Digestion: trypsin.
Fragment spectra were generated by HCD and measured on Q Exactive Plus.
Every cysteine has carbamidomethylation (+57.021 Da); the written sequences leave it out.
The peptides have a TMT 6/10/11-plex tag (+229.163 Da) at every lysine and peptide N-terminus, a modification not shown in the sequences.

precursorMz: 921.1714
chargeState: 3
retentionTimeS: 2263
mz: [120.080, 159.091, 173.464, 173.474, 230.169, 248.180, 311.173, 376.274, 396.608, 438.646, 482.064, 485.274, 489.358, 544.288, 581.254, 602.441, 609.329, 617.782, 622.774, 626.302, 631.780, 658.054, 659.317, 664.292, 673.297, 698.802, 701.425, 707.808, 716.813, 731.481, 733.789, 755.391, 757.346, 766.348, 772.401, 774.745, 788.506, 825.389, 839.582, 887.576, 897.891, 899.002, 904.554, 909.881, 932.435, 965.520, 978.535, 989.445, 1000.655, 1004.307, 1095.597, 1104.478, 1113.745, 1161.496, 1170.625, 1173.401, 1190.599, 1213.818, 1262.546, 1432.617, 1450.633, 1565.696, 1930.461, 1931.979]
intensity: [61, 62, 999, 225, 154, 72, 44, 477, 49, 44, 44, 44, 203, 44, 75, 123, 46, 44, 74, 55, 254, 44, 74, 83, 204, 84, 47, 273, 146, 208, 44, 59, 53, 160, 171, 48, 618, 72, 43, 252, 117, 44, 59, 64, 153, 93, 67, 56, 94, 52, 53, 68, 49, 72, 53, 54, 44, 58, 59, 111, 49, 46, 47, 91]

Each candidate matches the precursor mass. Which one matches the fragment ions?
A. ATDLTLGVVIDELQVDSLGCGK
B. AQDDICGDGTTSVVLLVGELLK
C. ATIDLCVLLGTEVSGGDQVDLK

B

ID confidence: 99%
Peaks accounted for: {"788.506": "y5", "376.274": "y1", "887.576": "y6", "731.481": "y4", "489.358": "y2", "772.401": "b5", "230.169": "cleaved tag", "932.435": "b6", "602.441": "y3", "1432.617": "b12-H2O", "1000.655": "y7", "659.317": "b4", "1161.496": "b9", "1104.478": "b8", "1262.546": "b10", "989.445": "b7", "1450.633": "b12", "1113.745": "y8", "544.288": "b3"}